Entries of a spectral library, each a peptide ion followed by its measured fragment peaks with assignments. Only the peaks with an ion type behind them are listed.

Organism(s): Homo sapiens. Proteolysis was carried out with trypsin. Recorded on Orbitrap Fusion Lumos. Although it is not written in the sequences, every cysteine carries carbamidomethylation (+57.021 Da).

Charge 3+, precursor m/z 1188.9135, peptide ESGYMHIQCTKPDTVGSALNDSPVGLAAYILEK
389.241=45 y3+, 502.325=44 y4+, 665.383=22 y5+, 705.264=37 b6+, 736.417=28 y6+, 807.459=48 y7+
818.355=49 b7+, 946.406=41 b8+, 977.567=48 y9+, 981.952=21 b18++, 1106.440=24 b9+, 1173.686=100 y11+
1207.474=23 b10+, 1260.716=65 y12+, 1335.576=45 b11+, 1375.754=30 y13+, 1489.770=55 y14+, 1602.870=22 y15+
P(correct): 98%

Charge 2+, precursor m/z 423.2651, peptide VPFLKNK
120.080=14 imm. F, 129.102=3 y1-H2O+, 130.085=2 y1-NH3+, 147.112=5 y1+, 169.133=15 a2+, 197.128=9 b2+
217.133=40 internal-PF-CO, 245.128=12 internal-PF, 373.731=46 y6++, 502.335=78 y4+, 632.379=4 y5-NH3+, 649.403=100 y5+
729.428=3 y6-NH3+, 746.455=40 y6+
P(correct): 95%

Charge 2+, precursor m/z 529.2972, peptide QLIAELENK
129.102=27 y1-H2O+, 130.086=6 y1-NH3+, 147.112=11 y1+, 185.128=7 internal-IA, 201.087=10 internal-AE, 214.155=45 a2+
224.139=27 b2-H2O+, 225.123=7 b2-NH3+, 242.150=21 b2+, 243.134=6 internal-EL, 244.093=10 internal-EN, 244.129=7 y2-NH3+
261.156=40 y2+, 314.171=10 internal-IAE, 337.224=10 b3-H2O+, 338.208=24 b3-NH3+, 355.233=7 b3+, 372.187=12 y3-H2O+
390.199=13 y3+, 408.263=5 b4-H2O+, 409.245=9 b4-NH3+, 443.213=5 internal-AELE, 503.282=29 y4+, 520.293=58 precursor-H2O++
537.303=11 b5-H2O+, 538.291=6 b5-NH3+, 614.311=6 y5-H2O+, 632.325=33 y5+, 650.387=10 b6-H2O+, 703.362=100 y6+
779.431=11 b7-H2O+, 816.446=68 y7+, 893.467=5 b8-H2O+
P(correct): 99%

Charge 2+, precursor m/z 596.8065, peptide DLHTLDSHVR
110.071=62 imm. H, 175.119=22 y1+, 201.123=13 a2+, 225.097=5 internal-SH, 239.113=11 internal-HT, 251.149=11 internal-LH
366.177=43 b3+, 449.212=6 b4-H2O+, 473.746=62 y8-H2O++, 482.751=61 y8++, 498.278=34 y4+, 539.293=10 y9++
587.800=35 precursor-H2O++, 613.307=18 y5+, 695.335=6 b6+, 726.388=41 y6+, 827.437=100 y7+, 964.493=16 y8+
P(correct): 99%